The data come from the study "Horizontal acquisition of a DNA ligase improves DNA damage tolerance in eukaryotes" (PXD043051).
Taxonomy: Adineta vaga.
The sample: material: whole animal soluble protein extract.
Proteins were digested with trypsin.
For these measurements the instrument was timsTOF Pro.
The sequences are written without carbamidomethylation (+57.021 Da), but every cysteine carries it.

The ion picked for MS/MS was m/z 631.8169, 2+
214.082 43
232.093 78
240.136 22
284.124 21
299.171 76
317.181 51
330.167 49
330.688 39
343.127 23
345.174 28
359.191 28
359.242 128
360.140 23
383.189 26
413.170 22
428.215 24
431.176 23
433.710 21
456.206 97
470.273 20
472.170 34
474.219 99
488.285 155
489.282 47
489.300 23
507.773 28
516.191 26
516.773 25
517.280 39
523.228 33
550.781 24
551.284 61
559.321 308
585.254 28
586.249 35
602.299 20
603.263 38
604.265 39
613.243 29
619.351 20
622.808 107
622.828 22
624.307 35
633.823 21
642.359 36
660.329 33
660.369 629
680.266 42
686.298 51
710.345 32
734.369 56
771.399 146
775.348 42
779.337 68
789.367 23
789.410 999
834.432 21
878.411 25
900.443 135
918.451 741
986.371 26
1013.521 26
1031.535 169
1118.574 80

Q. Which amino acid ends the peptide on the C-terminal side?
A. Arginine (R).

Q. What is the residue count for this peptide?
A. Peptide length = 12 residues.

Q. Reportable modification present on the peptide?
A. Negative.

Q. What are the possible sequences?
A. SGSLEETAEAIR
Confidence in the match: 99%

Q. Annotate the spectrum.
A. 214.082 = b3-H2O; 232.093 = b3; 317.181 = a4; 330.167 = internal-SLE; 330.688 = y6 2+; 345.174 = b4; 359.242 = y3; 360.140 = internal-EET; 431.176 = internal-EETA; 456.206 = b5-H2O; 470.273 = y4-H2O; 474.219 = b5; 488.285 = y4; 550.781 = y10-H2O 2+; 559.321 = y5; 585.254 = b6-H2O; 603.263 = b6; 622.808 = parent-H2O 2+; 642.359 = y6-H2O; 660.369 = y6; 686.298 = b7-H2O; 771.399 = y7-H2O; 775.348 = b8; 789.410 = y7; 900.443 = y8-H2O; 918.451 = y8; 1013.521 = y9-H2O; 1031.535 = y9; 1118.574 = y10

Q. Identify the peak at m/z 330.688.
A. The ion at m/z 330.688 is y6 2+, corresponding to the last 6 residues (TAEAIR), charge 2+.

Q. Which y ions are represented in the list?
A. y3, y4, y5, y6, y7, y8, y9 and y10.

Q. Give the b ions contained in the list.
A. b3, b4, b5, b6 and b8.

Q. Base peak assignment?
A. mz=789.410; ion=y7; description=the last 7 residues (ETAEAIR), charge 1+